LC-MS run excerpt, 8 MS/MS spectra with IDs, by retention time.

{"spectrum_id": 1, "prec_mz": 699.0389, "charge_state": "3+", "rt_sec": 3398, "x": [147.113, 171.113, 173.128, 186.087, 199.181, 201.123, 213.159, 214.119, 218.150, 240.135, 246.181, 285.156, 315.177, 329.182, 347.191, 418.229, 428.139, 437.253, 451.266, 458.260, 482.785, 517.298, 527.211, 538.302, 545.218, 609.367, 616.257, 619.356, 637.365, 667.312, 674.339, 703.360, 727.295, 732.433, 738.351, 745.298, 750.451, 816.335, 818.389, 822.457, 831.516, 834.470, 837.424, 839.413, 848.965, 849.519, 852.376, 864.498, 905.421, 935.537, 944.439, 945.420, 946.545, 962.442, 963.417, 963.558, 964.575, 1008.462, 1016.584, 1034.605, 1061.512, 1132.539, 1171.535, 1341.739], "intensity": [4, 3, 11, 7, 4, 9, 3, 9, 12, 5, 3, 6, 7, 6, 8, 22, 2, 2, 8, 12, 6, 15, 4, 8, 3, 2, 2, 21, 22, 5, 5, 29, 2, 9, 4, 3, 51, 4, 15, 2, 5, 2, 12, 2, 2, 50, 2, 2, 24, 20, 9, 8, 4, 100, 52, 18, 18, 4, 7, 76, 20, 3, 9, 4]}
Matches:
1. SILHSVLVNAVGSDGEVAEAK [high]
Intensity explained: 75%
From protein: Coatomer subunit alpha (SMACR_03535, A0A8S8ZZB5)
Species: Sordaria macrospora
Interpreted peaks: 147.113 y1+, 218.150 y2+, 347.191 y3+, 418.229 y4+, 517.298 y5+, 703.360 y7+, 818.389 y8+, 905.421 y9+, 962.442 y10+, 1061.512 y11+, 1132.539 y12+, 201.123 b2+, 451.266 b4+, 538.302 b5+, 637.365 b6+, 750.451 b7+, 849.519 b8+, 963.558 b9+, 1034.605 b10+, 329.182 y3-H2O+, 944.439 y10-H2O+, 945.420 y10-NH3+, 619.356 b6-H2O+, 732.433 b7-H2O+, 831.516 b8-H2O+, 1016.584 b10-H2O+, 173.128 a2+, 609.367 a6+, 171.113 internal-AV, 186.087 internal-NA, 213.159 internal-VL, 214.119 internal-VN, 285.156 internal-VNA, 437.253 internal-LHSV

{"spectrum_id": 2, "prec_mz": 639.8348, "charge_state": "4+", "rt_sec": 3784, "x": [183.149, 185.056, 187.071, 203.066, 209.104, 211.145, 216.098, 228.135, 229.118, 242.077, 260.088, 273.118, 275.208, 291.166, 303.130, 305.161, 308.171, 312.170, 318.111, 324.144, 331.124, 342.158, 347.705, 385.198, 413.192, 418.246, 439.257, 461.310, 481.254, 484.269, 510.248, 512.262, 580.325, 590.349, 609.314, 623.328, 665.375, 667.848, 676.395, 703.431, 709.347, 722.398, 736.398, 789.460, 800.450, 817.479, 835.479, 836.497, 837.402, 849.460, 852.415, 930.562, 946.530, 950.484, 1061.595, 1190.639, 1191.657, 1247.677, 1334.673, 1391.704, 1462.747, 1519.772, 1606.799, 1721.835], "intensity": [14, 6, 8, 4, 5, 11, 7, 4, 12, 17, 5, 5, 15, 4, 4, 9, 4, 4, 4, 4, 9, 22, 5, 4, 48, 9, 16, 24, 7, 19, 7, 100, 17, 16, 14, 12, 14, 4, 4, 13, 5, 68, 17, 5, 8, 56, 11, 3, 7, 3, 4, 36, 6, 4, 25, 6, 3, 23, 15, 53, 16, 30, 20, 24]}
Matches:
1. GFHAVPLLDSGAGSGEMLNLESVKK [high]
Intensity explained: 86%
From protein: Uncharacterized protein (SMACR_02229, A0A8S8ZSZ6)
Species: Sordaria macrospora
Interpreted peaks: 275.208 y2+, 461.310 y4+, 590.349 y5+, 703.431 y6+, 817.479 y7+, 930.562 y8+, 1061.595 y9+, 1190.639 y10+, 1247.677 y11+, 1334.673 y12+, 667.848 y12++, 1391.704 y13+, 1462.747 y14+, 1519.772 y15+, 1606.799 y16+, 1721.835 y17+, 342.158 b3+, 413.192 b4+, 512.262 b5+, 609.314 b6+, 305.161 b6++, 722.398 b7+, 835.479 b8+, 418.246 b8++, 800.450 y7-NH3+, 852.415 y17-H2O++, 324.144 b3-H2O+, 385.198 a4+, 484.269 a5+, 183.149 internal-PL-CO, 185.056 internal-DS-H2O, 187.071 internal-GE, 203.066 internal-DS, 209.104 internal-HA, 211.145 internal-PL, 216.098 internal-SGA, 228.135 internal-LN, 229.118 internal-LD, 242.077 internal-DSG-H2O, 260.088 internal-DSG, 273.118 internal-SGAG, 308.171 internal-HAV, 318.111 internal-GEM, 331.124 internal-DSGA, 439.257 internal-PLLD

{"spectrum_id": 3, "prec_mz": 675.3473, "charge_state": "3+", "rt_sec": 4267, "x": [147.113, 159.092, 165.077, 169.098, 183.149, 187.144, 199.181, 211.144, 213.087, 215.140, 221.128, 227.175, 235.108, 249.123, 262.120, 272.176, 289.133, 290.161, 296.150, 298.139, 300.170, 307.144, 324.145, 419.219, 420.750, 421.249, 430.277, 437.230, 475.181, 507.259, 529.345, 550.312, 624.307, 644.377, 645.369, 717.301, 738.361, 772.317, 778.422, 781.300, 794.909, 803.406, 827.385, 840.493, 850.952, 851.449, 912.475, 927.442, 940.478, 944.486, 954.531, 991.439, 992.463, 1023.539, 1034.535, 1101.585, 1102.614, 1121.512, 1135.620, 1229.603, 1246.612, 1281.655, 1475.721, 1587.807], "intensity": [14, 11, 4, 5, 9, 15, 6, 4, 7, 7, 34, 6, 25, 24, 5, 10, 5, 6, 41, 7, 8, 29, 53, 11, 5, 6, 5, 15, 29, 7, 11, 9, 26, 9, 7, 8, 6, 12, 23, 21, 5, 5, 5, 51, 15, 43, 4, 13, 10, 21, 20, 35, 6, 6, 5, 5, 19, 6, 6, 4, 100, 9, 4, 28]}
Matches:
1. HWILLDPDRLEESLC(+57.02)K [high]
Intensity explained: 38%
From protein: Ribosomal RNA-processing protein 43 (SMACR_02888, A0A8S8ZH46)
Species: Sordaria macrospora
Interpreted peaks: 147.113 y1+, 307.144 y2+, 507.259 y4+, 1034.535 y8+, 1246.612 y10+, 1587.807 y13+, 850.952 y14++, 324.145 b2+, 437.230 b3+, 550.312 b4+, 778.422 b6+, 289.133 y2-H2O+, 419.219 b3-H2O+, 296.150 a2+, 159.092 imm. W

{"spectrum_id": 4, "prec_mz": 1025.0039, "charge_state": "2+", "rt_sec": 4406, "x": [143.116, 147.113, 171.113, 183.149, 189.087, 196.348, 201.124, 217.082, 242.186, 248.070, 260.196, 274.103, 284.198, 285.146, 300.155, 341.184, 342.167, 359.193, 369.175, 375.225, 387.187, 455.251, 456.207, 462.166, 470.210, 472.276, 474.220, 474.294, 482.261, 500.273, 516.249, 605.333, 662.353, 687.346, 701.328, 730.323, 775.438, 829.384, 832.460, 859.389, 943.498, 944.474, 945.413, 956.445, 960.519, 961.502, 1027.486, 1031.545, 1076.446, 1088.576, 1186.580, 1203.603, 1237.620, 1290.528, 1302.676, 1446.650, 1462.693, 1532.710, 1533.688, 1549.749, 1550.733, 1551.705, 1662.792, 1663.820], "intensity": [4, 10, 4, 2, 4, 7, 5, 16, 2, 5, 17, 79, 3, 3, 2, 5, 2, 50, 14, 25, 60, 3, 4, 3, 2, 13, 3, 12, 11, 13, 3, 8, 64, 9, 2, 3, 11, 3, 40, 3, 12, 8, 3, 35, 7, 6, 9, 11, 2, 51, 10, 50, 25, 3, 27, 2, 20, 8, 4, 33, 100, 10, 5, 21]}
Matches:
1. SEGLISC(+57.02)VDGAQGIGMVDLK [high]
Intensity explained: 71%
From protein: Aminotransferase class V domain-containing protein (SMACR_07302, A0A8S8ZNT8)
Species: Sordaria macrospora
Interpreted peaks: 147.113 y1+, 260.196 y2+, 375.225 y3+, 474.294 y4+, 605.333 y5+, 662.353 y6+, 775.438 y7+, 832.460 y8+, 960.519 y9+, 1031.545 y10+, 1088.576 y11+, 1203.603 y12+, 1302.676 y13+, 1462.693 y14+, 1549.749 y15+, 217.082 b2+, 274.103 b3+, 387.187 b4+, 500.273 b5+, 242.186 y2-H2O+, 943.498 y9-NH3+, 1186.580 y12-NH3+, 1532.710 y15-NH3+, 369.175 b4-H2O+, 482.261 b5-H2O+, 189.087 a2+, 359.193 a4+, 472.276 a5+, 143.116 internal-GL-CO, 171.113 internal-GL, 201.124 internal-IS, 248.070 internal-SC(+57.02), 284.198 internal-GLI, 300.155 internal-EGL, 462.166 internal-SC(+57.02)VD

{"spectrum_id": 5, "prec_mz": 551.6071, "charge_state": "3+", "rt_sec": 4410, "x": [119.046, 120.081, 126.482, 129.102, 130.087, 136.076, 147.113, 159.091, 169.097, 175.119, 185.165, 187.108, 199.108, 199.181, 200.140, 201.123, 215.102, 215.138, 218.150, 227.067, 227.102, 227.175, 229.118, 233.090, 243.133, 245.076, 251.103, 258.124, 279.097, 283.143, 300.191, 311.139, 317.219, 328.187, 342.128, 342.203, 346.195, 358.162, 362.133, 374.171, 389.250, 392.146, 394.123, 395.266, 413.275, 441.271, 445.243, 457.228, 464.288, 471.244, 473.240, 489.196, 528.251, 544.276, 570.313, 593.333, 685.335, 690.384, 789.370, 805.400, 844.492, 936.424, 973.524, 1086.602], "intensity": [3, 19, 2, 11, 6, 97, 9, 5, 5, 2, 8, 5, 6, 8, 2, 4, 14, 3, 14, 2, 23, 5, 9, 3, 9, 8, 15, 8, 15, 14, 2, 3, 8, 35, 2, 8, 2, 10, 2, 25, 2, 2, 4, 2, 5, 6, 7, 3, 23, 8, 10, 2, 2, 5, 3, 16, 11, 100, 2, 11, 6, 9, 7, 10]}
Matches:
1. VDLLEDYDPEFVAK [high]
Intensity explained: 84%
From protein: Pentafunctional AROM polypeptide (SMACR_02366, A0A8S8ZL03)
Species: Sordaria macrospora
Interpreted peaks: 147.113 y1+, 218.150 y2+, 317.219 y3+, 464.288 y4+, 593.333 y5+, 690.384 y6+, 805.400 y7+, 215.102 b2+, 328.187 b3+, 441.271 b4+, 570.313 b5+, 685.335 b6+, 129.102 y1-H2O+, 130.087 y1-NH3+, 200.140 y2-H2O+, 201.123 y2-NH3+, 187.108 a2+, 300.191 a3+, 413.275 a4+, 199.108 internal-PE-CO, 199.181 internal-LL-CO, 215.138 internal-LE-CO, 227.067 internal-ED-H2O, 227.102 internal-PE, 227.175 internal-LL, 229.118 internal-DL, 243.133 internal-LE, 245.076 internal-ED, 251.103 internal-DY-CO, 279.097 internal-DY, 342.128 internal-DPE, 342.203 internal-DLL, 358.162 internal-LED, 374.171 internal-PEF, 394.123 internal-DYD, 471.244 internal-DLLE, 473.240 internal-PEFV, 489.196 internal-DPEF, 544.276 internal-PEFVA, 120.081 imm. F, 136.076 imm. Y

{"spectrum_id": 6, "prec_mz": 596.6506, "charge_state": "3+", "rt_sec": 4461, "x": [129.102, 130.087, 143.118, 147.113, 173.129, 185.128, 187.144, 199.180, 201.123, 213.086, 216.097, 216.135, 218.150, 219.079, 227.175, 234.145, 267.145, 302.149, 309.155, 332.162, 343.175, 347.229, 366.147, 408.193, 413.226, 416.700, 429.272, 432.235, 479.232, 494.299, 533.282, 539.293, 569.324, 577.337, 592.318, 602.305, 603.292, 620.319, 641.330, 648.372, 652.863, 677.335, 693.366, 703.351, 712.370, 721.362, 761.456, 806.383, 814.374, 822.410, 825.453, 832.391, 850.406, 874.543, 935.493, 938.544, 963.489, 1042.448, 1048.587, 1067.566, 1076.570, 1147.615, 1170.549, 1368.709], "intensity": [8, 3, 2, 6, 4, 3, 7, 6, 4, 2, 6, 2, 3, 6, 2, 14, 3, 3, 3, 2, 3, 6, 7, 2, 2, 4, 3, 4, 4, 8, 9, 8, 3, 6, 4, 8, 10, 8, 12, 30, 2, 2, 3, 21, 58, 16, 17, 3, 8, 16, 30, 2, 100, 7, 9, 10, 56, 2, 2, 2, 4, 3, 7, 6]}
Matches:
1. RQFTSTELIAM(+15.99)FLSK [high]
Intensity explained: 88%
From protein: Heat shock protein Hsp88 (SMACR_01721, A0A8S8ZYJ1)
Species: Sordaria macrospora
Interpreted peaks: 147.113 y1+, 234.145 y2+, 347.229 y3+, 494.299 y4+, 641.330 y5+, 712.370 y6+, 825.453 y7+, 413.226 y7++, 938.544 y8+, 432.235 b3+, 533.282 b4+, 267.145 b4++, 620.319 b5+, 721.362 b6+, 850.406 b7+, 963.489 b8+, 1076.570 b9+, 1147.615 b10+, 129.102 y1-H2O+, 130.087 y1-NH3+, 216.135 y2-H2O+, 577.337 y5-CH4SO+, 648.372 y6-CH4SO+, 761.456 y7-CH4SO+, 874.543 y8-CH4SO+, 602.305 b5-H2O+, 603.292 b5-NH3+, 302.149 b5-NH3++, 703.351 b6-H2O+, 832.391 b7-H2O+, 416.700 b7-H2O++, 592.318 a5+, 693.366 a6+, 822.410 a7+, 935.493 a8+, 173.129 internal-LS-CO, 185.128 internal-IA, 199.180 internal-LI-CO, 201.123 internal-LS, 219.079 internal-AM(+15.99), 227.175 internal-LI, 332.162 internal-IAM(+15.99), 366.147 internal-AM(+15.99)F, 408.193 internal-M(+15.99)FL, 479.232 internal-IAM(+15.99)F

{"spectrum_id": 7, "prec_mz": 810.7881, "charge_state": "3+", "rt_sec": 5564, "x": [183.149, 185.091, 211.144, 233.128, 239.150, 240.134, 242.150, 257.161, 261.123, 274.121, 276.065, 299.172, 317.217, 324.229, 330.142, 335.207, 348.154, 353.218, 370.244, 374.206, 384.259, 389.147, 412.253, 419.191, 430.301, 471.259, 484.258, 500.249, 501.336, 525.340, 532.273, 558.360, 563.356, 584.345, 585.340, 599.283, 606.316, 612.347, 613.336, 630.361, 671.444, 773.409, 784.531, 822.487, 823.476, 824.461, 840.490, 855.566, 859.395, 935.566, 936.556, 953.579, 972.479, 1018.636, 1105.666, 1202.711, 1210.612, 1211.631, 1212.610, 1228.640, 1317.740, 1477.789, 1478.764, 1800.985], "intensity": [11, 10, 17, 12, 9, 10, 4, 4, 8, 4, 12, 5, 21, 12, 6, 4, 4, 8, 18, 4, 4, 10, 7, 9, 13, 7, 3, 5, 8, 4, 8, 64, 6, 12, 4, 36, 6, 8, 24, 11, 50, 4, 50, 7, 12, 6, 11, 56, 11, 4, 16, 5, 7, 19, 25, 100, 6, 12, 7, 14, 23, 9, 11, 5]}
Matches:
1. QKLPYPLLC(+57.02)DPSYALIGAIGLK [high]
Intensity explained: 89%
From protein: thioredoxin-dependent peroxiredoxin (SMACR_05546, A0A8S8ZXN1)
Species: Sordaria macrospora
Interpreted peaks: 317.217 y3+, 430.301 y4+, 501.336 y5+, 558.360 y6+, 671.444 y7+, 784.531 y8+, 855.566 y9+, 1018.636 y10+, 1105.666 y11+, 1202.711 y12+, 1317.740 y13+, 1800.985 y17+, 257.161 b2+, 370.244 b3+, 630.361 b5+, 840.490 b7+, 953.579 b8+, 1228.640 b10+, 384.259 y8-NH3++, 239.150 b2-H2O+, 240.134 b2-NH3+, 353.218 b3-NH3+, 612.347 b5-H2O+, 613.336 b5-NH3+, 822.487 b7-H2O+, 823.476 b7-NH3+, 935.566 b8-H2O+, 936.556 b8-NH3+, 606.316 b10-NH3++, 183.149 internal-LP-CO, 185.091 internal-PS, 211.144 internal-LP, 233.128 internal-PY-CO, 242.150 internal-IGA, 261.123 internal-PY, 274.121 internal-LC(+57.02), 276.065 internal-C(+57.02)D, 299.172 internal-GAIG, 324.229 internal-PLL, 330.142 internal-PSY-H2O, 348.154 internal-PSY, 374.206 internal-LPY, 389.147 internal-LC(+57.02)D, 419.191 internal-PSYA, 471.259 internal-LPYP, 484.258 internal-PLLC(+57.02), 532.273 internal-PSYAL, 584.345 internal-PYPLL, 599.283 internal-PLLC(+57.02)D

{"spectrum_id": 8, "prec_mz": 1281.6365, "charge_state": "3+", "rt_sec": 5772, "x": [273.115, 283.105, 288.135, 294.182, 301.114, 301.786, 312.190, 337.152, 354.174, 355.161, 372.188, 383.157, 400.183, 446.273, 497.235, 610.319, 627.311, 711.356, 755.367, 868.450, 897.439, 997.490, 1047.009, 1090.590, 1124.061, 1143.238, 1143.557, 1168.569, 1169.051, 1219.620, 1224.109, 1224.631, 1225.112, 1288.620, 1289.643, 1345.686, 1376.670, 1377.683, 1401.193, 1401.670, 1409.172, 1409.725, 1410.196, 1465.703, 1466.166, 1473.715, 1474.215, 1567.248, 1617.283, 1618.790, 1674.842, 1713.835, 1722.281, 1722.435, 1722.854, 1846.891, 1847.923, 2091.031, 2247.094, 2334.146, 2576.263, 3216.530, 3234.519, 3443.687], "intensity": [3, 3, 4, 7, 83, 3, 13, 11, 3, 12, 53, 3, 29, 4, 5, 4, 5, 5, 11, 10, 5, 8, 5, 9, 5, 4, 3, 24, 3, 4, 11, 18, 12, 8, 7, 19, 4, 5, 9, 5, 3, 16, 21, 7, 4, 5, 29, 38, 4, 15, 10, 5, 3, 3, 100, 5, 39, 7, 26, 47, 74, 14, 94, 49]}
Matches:
1. ADNVPITWEQIEISGVQDNAGRTEEAFQQAVASLR [fairly high]
Intensity explained: 51%
From protein: Isocitrate dehydrogenase [NAD] subunit 1, mitochondrial (SMACR_01458, A0A8S8ZN47)
Species: Sordaria macrospora
Interpreted peaks: 446.273 y4+, 1090.590 y10+, 1219.620 y11+, 1847.923 y17+, 2091.031 y19+, 2247.094 y21+, 1124.061 y21++, 2334.146 y22+, 1224.109 y23++, 2576.263 y24+, 1288.620 y24++, 1473.715 y27++, 1617.283 y29++, 3443.687 y31+, 301.114 b3+, 400.183 b4+, 497.235 b5+, 610.319 b6+, 711.356 b7+, 897.439 b8+, 3216.530 y29-NH3+, 1713.835 y31-NH3++, 283.105 b3-H2O+, 383.157 b4-NH3+, 273.115 a3+, 372.188 a4+, 288.135 internal-TW, 294.182 internal-PIT-H2O, 312.190 internal-PIT, 627.311 internal-PITWE, 755.367 internal-PITWEQ

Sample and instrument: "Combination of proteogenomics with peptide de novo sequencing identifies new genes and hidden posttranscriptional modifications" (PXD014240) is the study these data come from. Organism of origin: Sordaria macrospora. Conditions of this sample: strain: R19027 (wild type); genotype: wild type; genome: PRJNA391581; material: mycelium; time: 7 days; medium: BMM liquid medium; method: trypsin digestion, pH 8. Protein cleavage by trypsin.